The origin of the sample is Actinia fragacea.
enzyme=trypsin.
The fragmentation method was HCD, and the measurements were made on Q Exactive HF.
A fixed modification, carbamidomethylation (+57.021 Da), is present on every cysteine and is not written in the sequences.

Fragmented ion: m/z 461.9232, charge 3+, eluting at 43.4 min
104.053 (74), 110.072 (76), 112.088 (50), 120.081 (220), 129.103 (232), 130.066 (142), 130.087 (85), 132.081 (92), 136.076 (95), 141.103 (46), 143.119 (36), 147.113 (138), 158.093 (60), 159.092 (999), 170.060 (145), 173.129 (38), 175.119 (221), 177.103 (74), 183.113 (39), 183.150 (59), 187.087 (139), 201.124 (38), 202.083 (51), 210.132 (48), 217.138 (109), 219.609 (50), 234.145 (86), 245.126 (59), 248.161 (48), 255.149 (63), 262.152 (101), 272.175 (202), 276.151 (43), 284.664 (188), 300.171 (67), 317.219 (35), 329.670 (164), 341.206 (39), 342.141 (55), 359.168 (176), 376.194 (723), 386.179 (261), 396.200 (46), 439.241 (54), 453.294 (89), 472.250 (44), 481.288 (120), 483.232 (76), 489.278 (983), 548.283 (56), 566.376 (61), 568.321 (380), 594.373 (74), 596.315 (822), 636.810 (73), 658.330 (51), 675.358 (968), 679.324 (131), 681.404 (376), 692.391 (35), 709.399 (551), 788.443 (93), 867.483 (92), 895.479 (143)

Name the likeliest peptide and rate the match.
1) DNRPIIWINSR (99%)

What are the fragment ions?
  112.088 imm R-NH3
  158.093 y1-NH3
  159.092 imm W
  175.119 y1
  202.083 a2
  245.126 y2-NH3
  262.152 y2
  272.175 int IW-CO
  300.171 int IW
  329.670 y5-NH3²⁺
  359.168 y3-NH3
  376.194 y3
  386.179 b3
  439.241 b7-H2O²⁺
  472.250 y4-NH3
  481.288 int NRPI
  483.232 b4
  489.278 y4
  568.321 a5
  596.315 b5
  658.330 y5-NH3
  675.358 y5
  681.404 a6
  709.399 b6
  788.443 y6
  867.483 a7
  895.479 b7